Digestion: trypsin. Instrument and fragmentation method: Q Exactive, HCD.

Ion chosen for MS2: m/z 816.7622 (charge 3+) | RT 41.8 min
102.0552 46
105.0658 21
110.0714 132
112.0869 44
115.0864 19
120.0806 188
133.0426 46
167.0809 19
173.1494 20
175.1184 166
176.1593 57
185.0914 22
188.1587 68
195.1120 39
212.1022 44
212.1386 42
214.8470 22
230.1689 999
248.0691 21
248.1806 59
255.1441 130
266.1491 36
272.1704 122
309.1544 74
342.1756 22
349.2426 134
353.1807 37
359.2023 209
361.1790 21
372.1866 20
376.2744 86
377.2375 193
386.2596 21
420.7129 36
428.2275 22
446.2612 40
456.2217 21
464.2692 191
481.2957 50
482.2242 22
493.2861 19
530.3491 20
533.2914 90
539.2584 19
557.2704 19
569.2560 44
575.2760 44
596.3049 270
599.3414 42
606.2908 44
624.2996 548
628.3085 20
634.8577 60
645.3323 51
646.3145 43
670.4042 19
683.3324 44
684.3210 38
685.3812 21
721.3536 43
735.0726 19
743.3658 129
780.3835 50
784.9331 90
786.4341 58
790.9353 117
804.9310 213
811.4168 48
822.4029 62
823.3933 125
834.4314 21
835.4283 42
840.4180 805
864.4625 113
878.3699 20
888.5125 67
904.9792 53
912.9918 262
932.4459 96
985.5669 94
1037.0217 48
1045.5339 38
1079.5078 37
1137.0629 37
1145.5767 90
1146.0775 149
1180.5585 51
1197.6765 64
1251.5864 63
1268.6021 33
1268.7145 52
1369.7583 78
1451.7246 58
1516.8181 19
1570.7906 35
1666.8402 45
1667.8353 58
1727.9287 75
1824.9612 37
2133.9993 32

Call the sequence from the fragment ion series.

The neutral mass of the precursor (m/z 816.7622, 3+) is 2447.265 Da.

y ions: C-terminus first, starting mass water plus a proton (19.018):
y1 175.1184: +156.1006 = R
y2 272.1704: +97.0520 = P
y3 359.2023: +87.0319 = S
y5 575.2760: +216.0737 = a gap, perhaps D + T, or E + S
y6 646.3145: +71.0385 = A
y7 743.3658: +97.0513 = P
y8 840.4180: +97.0522 = P
y9 1197.6765: +357.2585 = K(+229.16)
y10 1268.7145: +71.0380 = A
y11 1369.7583: +101.0438 = T
y12 1516.8181: +147.0598 = F
y14 1727.9287: +211.1106 = a gap, perhaps N + P
Whole peptide (MH+) minus the last y ion: 720.34 = an open gap

Series: b; read from: N-terminus; start: a proton (1.007):
b1 377.2375: +376.2302 = F with the terminal +229.16
b2 464.2692: +87.0317 = S
b3 624.2996: +160.0304 = C(+57.02)
b4 721.3536: +97.0540 = P
b6 932.4459: +211.0923 = a gap, perhaps N + P
b7 1079.5078: +147.0619 = F
b8 1180.5585: +101.0507 = T

Result: [+229.1629]-FSC[+57.0215]P<211.0923>FTAK[+229.1629]PPA<216.0737>SPR, incomplete where a mass is shown.

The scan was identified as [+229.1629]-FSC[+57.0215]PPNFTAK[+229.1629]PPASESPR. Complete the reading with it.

- PN: calculated 211.096, observed 211.0923
- SE: calculated 216.075, observed 216.0737
Total: 2447.267 Da calculated, 2447.265 Da from the precursor.

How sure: 99%
Ion assignments: cleaved tag 230.1689, y8 840.4180, b3 624.2996, a3 596.3049, y15^2 912.9918, b10^2 804.9310, y3 359.2023, b1 377.2375, b2 464.2692, imm. F 120.0806, y1 175.1184, a1 349.2426, y2-17 255.1441, y7 743.3658, y8-17 823.3933, y2 272.1704, y14^2 864.4625, b6 932.4459, y11 1369.7583, y14 1727.9287, internal-PPN 309.1544, internal-PNFTAK[+229.1629] 888.5125, y9 1197.6765, y8-18 822.4029, y10^2 634.8577, y10 1268.7145, b8 1180.5585, b15-17^2 1037.0217, imm. C(cam) 133.0426, imm. E 102.0552, internal-PN 212.1022, imm. R-17 112.0869, y5 575.2760, b3-18 606.2908, internal-PPASES 569.2560, y6 646.3145, b4 721.3536, y9^2 599.3414, b2-18 446.2612, internal-PP 195.1120, b15^2 1045.5339, y15 1824.9612, internal-PPAS 353.1807, b7 1079.5078, y8^2 420.7129, internal-PPA 266.1491, internal-PPASE 482.2242, y3-17 342.1756, internal-SP 185.0914, internal-PPNF 456.2217, internal-SC[+57.0215] 248.0691, y11^2 685.3812, y6-18 628.3085, internal-TAK[+229.1629] 530.3491, y7^2 372.1866, y12 1516.8181, internal-SP-18 167.0809, y5-18 557.2704